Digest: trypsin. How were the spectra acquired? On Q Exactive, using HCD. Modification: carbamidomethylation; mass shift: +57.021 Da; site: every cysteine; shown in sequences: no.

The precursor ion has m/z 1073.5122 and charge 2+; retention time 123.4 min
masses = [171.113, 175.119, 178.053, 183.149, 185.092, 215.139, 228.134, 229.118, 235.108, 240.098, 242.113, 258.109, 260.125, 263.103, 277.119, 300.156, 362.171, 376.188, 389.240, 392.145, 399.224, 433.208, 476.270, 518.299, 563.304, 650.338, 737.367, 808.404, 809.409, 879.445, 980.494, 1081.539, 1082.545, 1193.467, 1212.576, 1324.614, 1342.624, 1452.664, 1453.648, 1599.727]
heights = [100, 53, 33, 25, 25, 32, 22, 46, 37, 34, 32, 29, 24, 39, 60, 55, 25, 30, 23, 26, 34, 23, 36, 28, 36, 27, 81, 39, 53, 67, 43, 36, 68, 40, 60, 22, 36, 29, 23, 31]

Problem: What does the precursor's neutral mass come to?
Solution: 2145.010 Da, where the mass equals 2 times (m/z − 1.00728).

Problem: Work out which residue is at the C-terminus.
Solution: Lysine (K)

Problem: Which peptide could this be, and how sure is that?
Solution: VALDFEQEM(+15.99)STAASSSSLEK
Estimated probability: 0.90
Could also be: nothing close

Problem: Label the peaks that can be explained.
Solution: 389.240 is y3, 476.270 is y4, 563.304 is y5, 650.338 is y6, 737.367 is y7, 808.404 is y8, 879.445 is y9, 980.494 is y10, 171.113 is b2, 399.224 is b4, 1453.648 is y14-H2O, 242.113 is int. STA-H2O, 260.125 is int. STA, 300.156 is int. ALD, 376.188 is int. LDF, 392.145 is int. DFE

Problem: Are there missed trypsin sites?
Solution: None present.

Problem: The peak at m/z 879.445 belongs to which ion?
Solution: m/z: 879.445 | Ion: y9 | Description: the last 9 residues (AASSSSLEK), charge 1+

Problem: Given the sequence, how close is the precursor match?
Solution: The deviation from the calculated m/z of 1073.4964 is +14.7 ppm.

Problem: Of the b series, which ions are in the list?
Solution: b2 and b4.